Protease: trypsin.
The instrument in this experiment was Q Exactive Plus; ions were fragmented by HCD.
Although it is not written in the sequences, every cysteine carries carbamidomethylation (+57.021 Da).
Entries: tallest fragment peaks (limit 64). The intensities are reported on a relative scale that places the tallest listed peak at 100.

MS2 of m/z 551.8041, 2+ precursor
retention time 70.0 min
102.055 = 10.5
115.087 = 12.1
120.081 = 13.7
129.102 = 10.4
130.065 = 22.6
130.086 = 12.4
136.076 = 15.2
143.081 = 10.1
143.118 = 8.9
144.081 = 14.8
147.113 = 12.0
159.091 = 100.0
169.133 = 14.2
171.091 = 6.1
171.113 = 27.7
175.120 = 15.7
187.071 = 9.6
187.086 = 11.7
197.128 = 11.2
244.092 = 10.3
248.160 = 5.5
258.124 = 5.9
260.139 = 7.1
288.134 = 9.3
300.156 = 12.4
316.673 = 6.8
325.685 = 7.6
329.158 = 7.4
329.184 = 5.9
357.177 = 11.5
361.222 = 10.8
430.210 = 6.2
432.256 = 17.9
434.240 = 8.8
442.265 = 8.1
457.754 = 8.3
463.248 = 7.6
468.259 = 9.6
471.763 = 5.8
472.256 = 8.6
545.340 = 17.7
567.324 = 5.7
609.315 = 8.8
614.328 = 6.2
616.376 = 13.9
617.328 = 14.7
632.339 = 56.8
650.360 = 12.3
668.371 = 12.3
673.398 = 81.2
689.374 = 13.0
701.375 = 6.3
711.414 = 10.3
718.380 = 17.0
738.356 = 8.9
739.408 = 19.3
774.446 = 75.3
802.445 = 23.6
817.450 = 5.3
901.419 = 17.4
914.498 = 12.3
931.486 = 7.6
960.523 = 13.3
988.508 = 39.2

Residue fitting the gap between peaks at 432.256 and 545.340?
Peak-to-peak difference 113.084; matches leucine or isoleucine (L/I), residue mass 113.084.

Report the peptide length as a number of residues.
Length: 11 residues.

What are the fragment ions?
y1 at 175.12; y3 at 361.22; y4 at 432.26; y5 at 545.34; y6 at 616.38; y7 at 673.40; y8 at 774.45; y9 at 960.52; b2 at 143.08; b3 at 329.16; b4 at 430.21; y9-H2O++ at 471.76; y9-NH3++ at 472.26; a2 at 115.09; immonium W at 159.09

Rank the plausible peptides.
1. AAWTGALASVR 99%
Probably co-isolated: IGEGLPTWTK [z=2] - y1 at 147.11; b2 at 171.11; y2 at 248.16; b3 at 300.16; b4 at 357.18; y3 at 434.24; y5 at 632.34; y7 at 802.45; y8 at 931.49; y9 at 988.51